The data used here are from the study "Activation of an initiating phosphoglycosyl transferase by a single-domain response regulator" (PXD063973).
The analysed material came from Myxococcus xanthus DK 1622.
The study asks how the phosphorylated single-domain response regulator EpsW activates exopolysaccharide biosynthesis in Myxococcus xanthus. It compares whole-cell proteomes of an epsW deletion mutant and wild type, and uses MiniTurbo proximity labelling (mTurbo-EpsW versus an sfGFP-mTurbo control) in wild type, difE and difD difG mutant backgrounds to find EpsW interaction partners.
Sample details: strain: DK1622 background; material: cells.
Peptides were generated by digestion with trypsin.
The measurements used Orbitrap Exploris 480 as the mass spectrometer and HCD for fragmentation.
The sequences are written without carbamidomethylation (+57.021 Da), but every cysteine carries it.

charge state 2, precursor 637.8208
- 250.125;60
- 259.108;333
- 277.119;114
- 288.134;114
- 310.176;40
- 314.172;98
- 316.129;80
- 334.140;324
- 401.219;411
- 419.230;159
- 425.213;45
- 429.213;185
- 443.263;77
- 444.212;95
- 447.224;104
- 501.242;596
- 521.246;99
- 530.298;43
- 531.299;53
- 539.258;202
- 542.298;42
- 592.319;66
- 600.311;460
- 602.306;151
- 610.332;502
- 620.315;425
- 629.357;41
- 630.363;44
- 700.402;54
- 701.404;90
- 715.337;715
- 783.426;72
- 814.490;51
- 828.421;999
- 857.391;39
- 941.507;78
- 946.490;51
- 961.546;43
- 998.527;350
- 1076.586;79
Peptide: EFGIIDVGPDGR, probability 0.99
Precursor error: -2.5 ppm
Bond coverage: 6 of 11
Protein's organism: Myxococcus xanthus
Neutral mass: 1273.627 Da
Labelled peaks: 259.108 [b2-H2O]; 277.119 [b2]; 316.129 [b3-H2O]; 334.140 [b3]; 419.230 [a4]; 429.213 [b4-H2O]; 447.224 [b4]; 501.242 [y5]; 542.298 [b5-H2O]; 600.311 [y6]; 715.337 [y7]; 828.421 [y8]; 941.507 [y9]; 998.527 [y10]
Probable co-eluting peptide: VVDFLAVSPAQK [z=2] - 314.172 [b3]; 443.263 [y4]; 629.357 [y6]; 700.402 [y7]